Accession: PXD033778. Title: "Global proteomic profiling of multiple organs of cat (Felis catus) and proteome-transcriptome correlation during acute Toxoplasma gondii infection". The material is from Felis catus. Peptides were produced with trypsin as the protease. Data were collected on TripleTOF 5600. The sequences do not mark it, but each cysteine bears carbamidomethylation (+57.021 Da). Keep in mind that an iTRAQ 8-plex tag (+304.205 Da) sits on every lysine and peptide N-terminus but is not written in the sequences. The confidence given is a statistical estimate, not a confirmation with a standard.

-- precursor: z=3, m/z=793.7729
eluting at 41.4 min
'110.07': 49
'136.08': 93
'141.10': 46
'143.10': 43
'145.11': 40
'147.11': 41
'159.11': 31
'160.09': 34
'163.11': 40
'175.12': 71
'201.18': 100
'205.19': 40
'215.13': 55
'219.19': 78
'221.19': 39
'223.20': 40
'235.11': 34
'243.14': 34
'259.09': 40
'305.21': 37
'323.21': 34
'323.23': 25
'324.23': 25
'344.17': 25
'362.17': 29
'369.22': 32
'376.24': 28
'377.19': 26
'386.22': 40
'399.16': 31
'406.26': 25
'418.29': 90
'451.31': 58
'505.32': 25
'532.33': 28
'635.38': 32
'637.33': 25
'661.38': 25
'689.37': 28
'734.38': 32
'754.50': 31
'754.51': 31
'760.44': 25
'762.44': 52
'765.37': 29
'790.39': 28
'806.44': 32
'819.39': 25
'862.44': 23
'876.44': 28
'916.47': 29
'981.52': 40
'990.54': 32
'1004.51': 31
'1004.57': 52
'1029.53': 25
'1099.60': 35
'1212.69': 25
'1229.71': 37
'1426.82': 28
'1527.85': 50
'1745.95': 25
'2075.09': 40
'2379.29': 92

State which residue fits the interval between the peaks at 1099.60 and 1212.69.
It works out to 113.09, which fits leucine or isoleucine (L/I) (residue mass 113.08).

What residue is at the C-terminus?
R, arginine.

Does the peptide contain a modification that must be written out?
No modification to report.

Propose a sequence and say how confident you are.
LSQELEYLTEDFKR, probability 99%

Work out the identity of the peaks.
136.08  imm. Y
175.12  y(1)
418.29  b(1)
754.50  y(3)
762.44  b(4)
981.52  y(13)++
1004.57  b(6)
1099.60  y(6)
1212.69  y(7)

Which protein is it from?
Nucleoprotein TPR (TPR, A0ABI7WAT2), residues 270 to 283.

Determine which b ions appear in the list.
b1, b4 and b6.

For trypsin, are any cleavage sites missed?
The count is 1, after K13.

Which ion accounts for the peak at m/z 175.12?
The m/z 175.12 peak is y(1), meaning the last residue (R), charge 1+.